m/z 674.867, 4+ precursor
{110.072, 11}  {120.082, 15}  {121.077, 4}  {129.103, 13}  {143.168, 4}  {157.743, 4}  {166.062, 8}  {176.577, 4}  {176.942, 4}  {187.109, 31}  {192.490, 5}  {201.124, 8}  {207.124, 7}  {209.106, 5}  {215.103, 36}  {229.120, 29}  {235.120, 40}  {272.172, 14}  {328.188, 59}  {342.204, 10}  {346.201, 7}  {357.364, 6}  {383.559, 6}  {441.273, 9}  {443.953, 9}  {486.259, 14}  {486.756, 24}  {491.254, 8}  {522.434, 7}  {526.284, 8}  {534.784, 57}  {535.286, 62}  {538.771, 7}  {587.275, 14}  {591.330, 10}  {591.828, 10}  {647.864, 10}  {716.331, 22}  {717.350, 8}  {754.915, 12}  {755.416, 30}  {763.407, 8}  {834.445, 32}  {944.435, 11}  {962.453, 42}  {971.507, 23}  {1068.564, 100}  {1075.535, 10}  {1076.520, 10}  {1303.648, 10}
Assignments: y9 at 1068.564; y9²⁺+i at 535.286; internal-LDV at 328.188; y9²⁺ at 534.784; b8 at 962.453; internal-PH at 235.120; internal-DV at 215.103; y7 at 834.445; internal-DV-CO at 187.109; internal-LD at 229.120; y8 at 971.507; b6-H2O at 716.331; immonium F at 120.082; y8²⁺ at 486.259; b5 at 587.275; y2 at 272.172; y13²⁺ at 754.915; immonium H at 110.072; b8-H2O at 944.435; internal-LDL at 342.204; b11 at 1303.648; y11²⁺ at 647.864; y10²⁺+i at 591.828; y10²⁺ at 591.330; b9 at 1075.535; internal-LLDV at 441.273; internal-LD-CO at 201.124; y6 at 763.407; internal-PH-CO at 207.124
Best match: EAKEEFLDLLDVLLPHAQTYVPR, 99%
Modifications: none | Molecular formula: C124H194N30O37 | Source protein: U6 snRNA phosphodiesterase 1 (USB1, Q9BQ65) | Protein positions: 90-112 | Taxon: Homo sapiens | Measured neutral mass: 2695.439 Da | Stretches of unproven order: E1-E5, F6-D8, Q18-V21, P22-R23

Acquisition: Taxonomy: Homo sapiens. Precursors were fragmented using HCD.